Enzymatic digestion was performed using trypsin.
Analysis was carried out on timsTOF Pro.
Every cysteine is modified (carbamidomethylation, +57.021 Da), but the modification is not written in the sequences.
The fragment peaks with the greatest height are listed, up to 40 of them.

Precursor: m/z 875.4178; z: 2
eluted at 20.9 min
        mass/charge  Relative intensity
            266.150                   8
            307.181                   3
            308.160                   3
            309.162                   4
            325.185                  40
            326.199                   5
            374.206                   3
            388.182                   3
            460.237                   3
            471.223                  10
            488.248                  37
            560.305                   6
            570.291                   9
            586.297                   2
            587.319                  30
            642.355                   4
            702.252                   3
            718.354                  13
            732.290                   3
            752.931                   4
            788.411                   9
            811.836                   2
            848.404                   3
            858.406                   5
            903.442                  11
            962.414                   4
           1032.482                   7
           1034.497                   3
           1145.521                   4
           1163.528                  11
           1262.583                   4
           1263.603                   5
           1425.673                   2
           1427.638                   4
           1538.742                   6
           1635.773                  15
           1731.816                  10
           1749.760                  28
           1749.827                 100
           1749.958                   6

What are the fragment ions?
560.305 y6 | 788.411 y8 +DL | 903.442 y9 +D | 1032.482 y10 +E | 1163.528 y11 +M | 1262.583 y12 +V | 1425.673 y13 +Y | 1538.742 y14 +I | 1635.773 y15 +P | 325.185 b3 +NPI | 488.248 b4 +Y | 587.319 b5 +V | 718.354 b6 +M | 962.414 b8 +ED | 1145.521 y11-H2O | 307.181 b3-H2O | 308.160 b3-NH3 | 471.223 b4-NH3 | 570.291 b5-NH3 | 1749.827 precursor | 374.206 internal-PIY

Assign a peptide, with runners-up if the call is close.
NPIYVMEDDLAAEAAK (prob. 99%)

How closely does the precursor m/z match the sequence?
Calc. m/z 875.4218, error -4.6 ppm.

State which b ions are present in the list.
b3, b4, b5, b6 and b8.

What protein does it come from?
KpsF/GutQ family protein (Amuc_0523, B2UNZ1), residues 274 to 289.

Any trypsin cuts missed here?
Zero missed sites.